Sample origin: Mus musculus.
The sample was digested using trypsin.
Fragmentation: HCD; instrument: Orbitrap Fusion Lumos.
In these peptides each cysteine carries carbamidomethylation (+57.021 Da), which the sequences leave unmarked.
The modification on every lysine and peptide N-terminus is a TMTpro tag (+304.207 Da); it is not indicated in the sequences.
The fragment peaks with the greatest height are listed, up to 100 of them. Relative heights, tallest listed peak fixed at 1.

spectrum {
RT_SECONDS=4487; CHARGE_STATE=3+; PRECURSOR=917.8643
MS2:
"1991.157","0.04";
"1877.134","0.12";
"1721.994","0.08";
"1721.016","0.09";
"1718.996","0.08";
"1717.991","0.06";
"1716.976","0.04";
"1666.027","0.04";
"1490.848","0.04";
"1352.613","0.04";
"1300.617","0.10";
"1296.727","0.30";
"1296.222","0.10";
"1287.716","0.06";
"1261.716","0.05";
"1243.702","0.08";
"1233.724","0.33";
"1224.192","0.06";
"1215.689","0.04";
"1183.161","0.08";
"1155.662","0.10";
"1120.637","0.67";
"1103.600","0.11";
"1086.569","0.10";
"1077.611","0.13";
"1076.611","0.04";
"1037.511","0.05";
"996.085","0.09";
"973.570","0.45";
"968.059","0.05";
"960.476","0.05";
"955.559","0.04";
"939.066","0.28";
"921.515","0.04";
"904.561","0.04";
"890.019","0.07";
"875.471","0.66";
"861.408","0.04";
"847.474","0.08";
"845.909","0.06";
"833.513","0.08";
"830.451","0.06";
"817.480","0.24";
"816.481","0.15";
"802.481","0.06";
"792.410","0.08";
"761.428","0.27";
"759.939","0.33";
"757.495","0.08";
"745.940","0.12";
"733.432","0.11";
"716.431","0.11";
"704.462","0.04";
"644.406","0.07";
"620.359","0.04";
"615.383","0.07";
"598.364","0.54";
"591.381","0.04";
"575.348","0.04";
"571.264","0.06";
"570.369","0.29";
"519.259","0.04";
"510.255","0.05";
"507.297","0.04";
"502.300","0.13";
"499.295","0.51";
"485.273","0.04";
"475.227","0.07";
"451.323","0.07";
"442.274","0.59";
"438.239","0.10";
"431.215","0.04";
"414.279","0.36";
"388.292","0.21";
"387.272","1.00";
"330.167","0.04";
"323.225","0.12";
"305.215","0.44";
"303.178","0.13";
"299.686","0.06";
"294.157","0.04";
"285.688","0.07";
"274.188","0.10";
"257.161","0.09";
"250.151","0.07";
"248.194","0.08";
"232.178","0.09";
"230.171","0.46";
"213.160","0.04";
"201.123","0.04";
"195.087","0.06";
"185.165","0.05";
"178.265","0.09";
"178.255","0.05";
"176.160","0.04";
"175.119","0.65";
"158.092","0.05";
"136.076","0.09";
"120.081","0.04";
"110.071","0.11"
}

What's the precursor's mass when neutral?
It is 2750.571 Da, since (m/z − 1.00728) × 3 gives that value.

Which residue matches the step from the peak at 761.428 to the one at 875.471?
The gap comes to 114.043. The residue that fits is asparagine (N), residue mass 114.043.

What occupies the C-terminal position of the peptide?
That is arginine (R).

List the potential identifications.
#1 HGVYNPNKIFGVTTLDIVR	very high

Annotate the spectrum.
Imm-H 110.071
Imm-F 120.081
Imm-Y 136.076
y(1)-NH3 158.092
y(1) 175.119
int(IV-CO) 185.165
int(VT) 201.123
int(IV) 213.160
b(2)++ 250.151
y(2)-NH3 257.161
y(2) 274.188
b(3)++ 299.686
tag ion 305.215
int(TLD) 330.167
y(3) 387.272
a(1) 414.279
int(TTLD) 431.215
b(5)++ 438.239
b(1) 442.274
y(4)-NH3 485.273
b(2) 499.295
y(4) 502.300
a(3) 570.369
b(3) 598.364
y(5) 615.383
int(PNK) 644.406
y(6) 716.431
a(4) 733.432
int(PNKI) 757.495
b(8)++ 759.939
b(4) 761.428
b(9)++ 816.481
y(7) 817.480
y(12)++ 833.513
a(5) 847.474
b(5) 875.471
b(10)++ 890.019
int(PNKIF) 904.561
y(14)++ 939.066
y(9)-H2O 955.559
b(12)++ 968.059
y(9) 973.570
y(15)++ 996.085
y(16)++ 1077.611
b(7) 1086.569
y(10) 1120.637
y(18)++ 1155.662
b(16)++ 1183.161
y(11) 1233.724
y(12) 1666.027
y(14) 1877.134
y(15) 1991.157

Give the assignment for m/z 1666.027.
m/z 1666.027 is y(12): the last 12 residues (KIFGVTTLDIVR), charge 1+.

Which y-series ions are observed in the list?
y1, y2, y3, y4, y5, y6, y7, y9, y10, y11, y12, y14, y15, y16 and y18.

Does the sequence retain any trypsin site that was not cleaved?
Count: 1. Location: after K8.